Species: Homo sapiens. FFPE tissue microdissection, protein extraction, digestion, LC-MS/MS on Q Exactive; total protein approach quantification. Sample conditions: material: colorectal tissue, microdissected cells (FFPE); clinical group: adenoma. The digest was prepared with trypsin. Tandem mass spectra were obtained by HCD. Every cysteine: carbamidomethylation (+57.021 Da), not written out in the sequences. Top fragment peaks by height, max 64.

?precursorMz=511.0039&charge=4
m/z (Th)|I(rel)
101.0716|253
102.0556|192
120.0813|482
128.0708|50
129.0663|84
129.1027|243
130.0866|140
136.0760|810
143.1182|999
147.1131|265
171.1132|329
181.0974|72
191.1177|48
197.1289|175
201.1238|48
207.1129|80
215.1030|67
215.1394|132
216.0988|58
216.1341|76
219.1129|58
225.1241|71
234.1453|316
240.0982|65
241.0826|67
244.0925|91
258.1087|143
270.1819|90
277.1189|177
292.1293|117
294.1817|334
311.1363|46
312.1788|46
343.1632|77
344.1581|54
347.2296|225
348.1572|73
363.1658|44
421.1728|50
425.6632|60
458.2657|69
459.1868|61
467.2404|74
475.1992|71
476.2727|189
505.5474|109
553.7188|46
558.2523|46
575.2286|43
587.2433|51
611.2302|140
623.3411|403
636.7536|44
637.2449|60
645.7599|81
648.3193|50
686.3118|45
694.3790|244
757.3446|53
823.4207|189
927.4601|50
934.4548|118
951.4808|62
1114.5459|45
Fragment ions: immonium Q at 101.0716 | immonium E at 102.0556 | immonium F at 120.0813 | y(1)-H2O at 129.1027 | y(1)-NH3 at 130.0866 | immonium Y at 136.0760 | a(2) at 143.1182 | y(1) at 147.1131 | b(2) at 171.1132 | internal-AF-CO at 191.1177 | internal-IS at 201.1238 | internal-VD at 215.1030 | internal-QS at 216.0988 | y(2)-H2O at 216.1341 | internal-AF at 219.1129 | y(2) at 234.1453 | internal-QE-H2O at 240.0982 | internal-DQ at 244.0925 | internal-QE at 258.1087 | b(3) at 270.1819 | internal-FE at 277.1189 | internal-YQ at 292.1293 | internal-VDQ at 343.1632 | internal-QSQ at 344.1581 | y(3) at 347.2296 | internal-EAF at 348.1572 | internal-QAY at 363.1658 | internal-YQE at 421.1728 | y(4)-H2O at 458.2657 | internal-DQSQ at 459.1868 | y(8)-H2O²⁺ at 467.2404 | y(4) at 476.2727 | y(5) at 623.3411 | y(11)-H2O²⁺ at 648.3193 | y(6) at 694.3790 | y(7) at 823.4207 | b(9) at 927.4601 | y(8)-NH3 at 934.4548 | y(8) at 951.4808 | y(9) at 1114.5459
Assignment: GIVDQSQQAYQEAFEISK (0.99)
Mass error: +3.2 ppm; Backbone bonds with an ion: 11 of 17; Protein: 14-3-3 protein zeta/delta (YWHAZ, P63104); Protein positions: 140-157; Neutral mass: 2039.986 Da; Order not shown by the fragments: G1-I2, D4-A9